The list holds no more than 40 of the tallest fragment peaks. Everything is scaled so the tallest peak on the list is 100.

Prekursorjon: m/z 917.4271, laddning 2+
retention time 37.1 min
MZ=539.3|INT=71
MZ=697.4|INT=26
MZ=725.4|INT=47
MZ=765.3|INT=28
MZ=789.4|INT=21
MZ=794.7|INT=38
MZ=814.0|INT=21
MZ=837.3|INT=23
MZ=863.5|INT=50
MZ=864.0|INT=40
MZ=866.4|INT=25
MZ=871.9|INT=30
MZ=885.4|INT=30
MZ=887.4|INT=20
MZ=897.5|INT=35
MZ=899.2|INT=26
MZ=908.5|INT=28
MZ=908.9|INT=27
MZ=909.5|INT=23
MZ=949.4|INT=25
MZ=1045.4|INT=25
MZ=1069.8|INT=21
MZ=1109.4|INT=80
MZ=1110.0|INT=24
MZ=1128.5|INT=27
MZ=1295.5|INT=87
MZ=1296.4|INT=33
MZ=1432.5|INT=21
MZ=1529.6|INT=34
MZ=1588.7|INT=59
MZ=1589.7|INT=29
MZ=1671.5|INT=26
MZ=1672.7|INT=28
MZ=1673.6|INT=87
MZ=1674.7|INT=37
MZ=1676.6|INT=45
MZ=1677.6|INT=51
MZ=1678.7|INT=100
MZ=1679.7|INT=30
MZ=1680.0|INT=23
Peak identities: y_7 789.4 | y_8 949.4 | y_9 1109.4 | y_10 1295.5 | y_11 1432.5 | b_2 539.3 | b_3 725.4 | b_4 885.4 | b_5 1045.4 | b_10 1588.7 | b_6-H2O 1128.5 | a_3 697.4 | parent-H2O 2+ 908.5 | y_10 isotope 1296.4 | b_10 isotope 1589.7
Proposed peptide: (+304.21)-PHWC(+57.02)C(+57.02)TQQGEAR
Reliability: 99%
Competing matches: none
Bonds covered: 6 of 11
Taxon: Macaca mulatta
Precursor neutral mass: 1832.840 Da
Order not shown by the fragments: T6-E10, A11-R12

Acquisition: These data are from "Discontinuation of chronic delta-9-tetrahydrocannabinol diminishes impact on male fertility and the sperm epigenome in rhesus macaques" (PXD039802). Taxonomy: Macaca mulatta. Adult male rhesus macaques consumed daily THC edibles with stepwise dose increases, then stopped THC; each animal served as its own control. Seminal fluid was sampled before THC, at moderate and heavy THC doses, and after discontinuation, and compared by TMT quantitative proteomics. Recorded for this sample: run type: fraction series; material: seminal fluid; mixed conditions: pre-THC, moderate THC, heavy THC and post-discontinuation samples plus pooled reference. Protease used: trypsin. Spectra from Orbitrap Fusion. Fragment tolerance: 0.5 m/z.